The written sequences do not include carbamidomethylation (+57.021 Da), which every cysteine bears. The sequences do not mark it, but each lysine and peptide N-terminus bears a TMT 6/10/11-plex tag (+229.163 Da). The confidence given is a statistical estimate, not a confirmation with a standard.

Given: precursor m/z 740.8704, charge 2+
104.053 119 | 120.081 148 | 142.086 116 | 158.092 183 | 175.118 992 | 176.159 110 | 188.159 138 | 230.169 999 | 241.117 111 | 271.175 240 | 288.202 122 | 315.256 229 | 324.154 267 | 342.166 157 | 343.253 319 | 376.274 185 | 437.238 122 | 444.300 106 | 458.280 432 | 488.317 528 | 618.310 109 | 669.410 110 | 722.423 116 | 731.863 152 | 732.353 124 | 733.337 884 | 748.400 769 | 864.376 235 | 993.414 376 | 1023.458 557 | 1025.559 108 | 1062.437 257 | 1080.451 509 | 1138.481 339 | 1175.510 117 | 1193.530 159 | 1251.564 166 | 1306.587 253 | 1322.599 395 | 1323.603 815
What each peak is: 175.12 -> y1; 288.20 -> y2; 488.32 -> y4; 748.40 -> y6; 1023.46 -> y8; 1138.48 -> y9; 343.25 -> b1; 458.28 -> b2; 618.31 -> b3; 733.34 -> b4; 864.38 -> b5; 993.41 -> b6; 1080.45 -> b7; 1193.53 -> b8; 158.09 -> y1-NH3; 271.18 -> y2-NH3; 1062.44 -> b7-H2O; 315.26 -> a1; 731.86 -> prec-H2O(2+); 732.35 -> prec-NH3(2+); 104.05 -> M immonium; 230.17 -> cleaved tag
Hits:
1. LDCDMESIIR, 0.99
PTMs: only the fixed ones; Calculated mass: 1479.7264 Da; Explained intensity: 71%; Precursor neutral mass: 1479.726 Da; Order not shown by the fragments: none

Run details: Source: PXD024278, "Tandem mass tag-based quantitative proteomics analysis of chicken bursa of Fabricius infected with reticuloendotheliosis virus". Organism(s): Gallus gallus. Protein cleavage by trypsin. MS/MS on Q Exactive Plus, fragmentation by HCD.